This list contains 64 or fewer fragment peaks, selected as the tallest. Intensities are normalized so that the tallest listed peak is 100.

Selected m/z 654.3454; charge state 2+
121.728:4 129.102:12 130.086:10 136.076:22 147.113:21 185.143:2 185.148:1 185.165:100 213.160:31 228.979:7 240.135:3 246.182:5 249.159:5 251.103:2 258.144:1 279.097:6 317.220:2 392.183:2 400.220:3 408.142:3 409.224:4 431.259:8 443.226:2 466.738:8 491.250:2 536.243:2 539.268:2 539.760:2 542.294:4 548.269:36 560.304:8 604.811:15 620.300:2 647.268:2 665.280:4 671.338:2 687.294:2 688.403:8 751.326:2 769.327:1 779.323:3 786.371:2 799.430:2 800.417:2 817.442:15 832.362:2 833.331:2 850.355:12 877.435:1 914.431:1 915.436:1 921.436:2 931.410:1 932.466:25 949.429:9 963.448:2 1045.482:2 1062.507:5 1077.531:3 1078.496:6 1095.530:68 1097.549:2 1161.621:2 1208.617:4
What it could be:
1. VIYDEKENAVK	very strong
Chemical formula: C58H94N14O20 | Calculated mass: 1306.6769 Da | Matched intensity: 86% | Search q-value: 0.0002 | Neutral mass: 1306.676 Da | Order not shown by the fragments: none
Peak identities:
mz,ion
129.102,y1-H2O
130.086,y1-NH3
136.076,Y immonium
147.113,y1
185.165,a2
213.160,b2
240.135,EK-H2O internal
246.182,y2
251.103,YD-CO internal
258.144,EK internal
279.097,YD internal
317.220,y3
392.183,IYD internal
400.220,y7-H2O^2
408.142,YDE internal
409.224,y7^2
431.259,y4
443.226,KENA internal
466.738,y8^2
491.250,b4
539.268,y9-H2O^2
539.760,y9-NH3^2
542.294,y5-H2O
548.269,y9^2
560.304,y5
604.811,y10^2
688.403,y6
799.430,y7-H2O
800.417,y7-NH3
817.442,y7
877.435,b7
915.436,y8-NH3
932.466,y8
1045.482,b9-NH3
1062.507,b9
1077.531,y9-H2O
1078.496,y9-NH3
1095.530,y9
1208.617,y10

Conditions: Digestion was done with trypsin. Instrument = Orbitrap Exploris 480; fragmentation = HCD.